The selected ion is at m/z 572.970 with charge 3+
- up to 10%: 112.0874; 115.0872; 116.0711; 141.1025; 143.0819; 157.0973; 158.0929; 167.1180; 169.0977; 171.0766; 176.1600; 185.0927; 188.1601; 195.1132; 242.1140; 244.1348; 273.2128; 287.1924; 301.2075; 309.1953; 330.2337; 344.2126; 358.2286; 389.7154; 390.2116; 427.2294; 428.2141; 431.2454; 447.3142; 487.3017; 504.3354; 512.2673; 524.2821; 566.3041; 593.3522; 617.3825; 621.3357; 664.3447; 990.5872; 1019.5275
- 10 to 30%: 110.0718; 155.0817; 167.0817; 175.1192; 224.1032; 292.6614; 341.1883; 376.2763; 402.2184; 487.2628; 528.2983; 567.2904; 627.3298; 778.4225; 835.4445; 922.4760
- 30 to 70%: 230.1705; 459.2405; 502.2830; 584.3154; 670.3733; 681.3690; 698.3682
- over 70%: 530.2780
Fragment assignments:
y1: 175.1192
y4: 390.2116
y5: 487.2628
y5(2+): 244.1348
y6: 584.3154
y6(2+): 292.6614
y7: 681.3690
y7(2+): 341.1883
y8: 778.4225
y8(2+): 389.7154
y9: 835.4445
y10: 922.4760
y11: 1019.5275
b1: 287.1924
b2: 402.2184
b3: 459.2405
b4: 530.2780
b5: 627.3298
b6: 698.3682
y1-17: 158.0929
y6-18: 566.3041
y7-17: 664.3447
b4-18: 512.2673
a3: 431.2454
a4: 502.2830
a6: 670.3733
precursor-17(3+): 567.2904
internal-AP-28: 141.1025
internal-GP: 155.0817
internal-PS-28: 157.0973
internal-PS-18: 167.0817
internal-PP-28: 167.1180
internal-AP: 169.0977
internal-PS: 185.0927
internal-PP: 195.1132
internal-PSG-18: 224.1032
internal-PSG: 242.1140
imm. R-17: 112.0874
cleaved tag: 230.1705
Call: [TMT6plex]-GDGAPAPSGPPPPGTGR
Chance of being right: 99%
PTMs: a TMT 6/10/11-plex tag on the N-terminus
Calculated monoisotopic mass: 1715.8794 Da
Explained intensity: 80%
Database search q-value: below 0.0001
Protein: Receptor expression-enhancing protein 1 (Reep1, Q8BGH4)
Protein positions: 161-177
Species: Mus musculus
Precursor neutral mass: 1715.888 Da

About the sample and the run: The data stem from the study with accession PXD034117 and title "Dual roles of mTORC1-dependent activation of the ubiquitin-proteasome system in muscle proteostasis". This sample is of Mus musculus origin. Conditions of this sample: material: skeletal muscle. The proteins underwent trypsin digestion. MS/MS acquired on Q Exactive HF.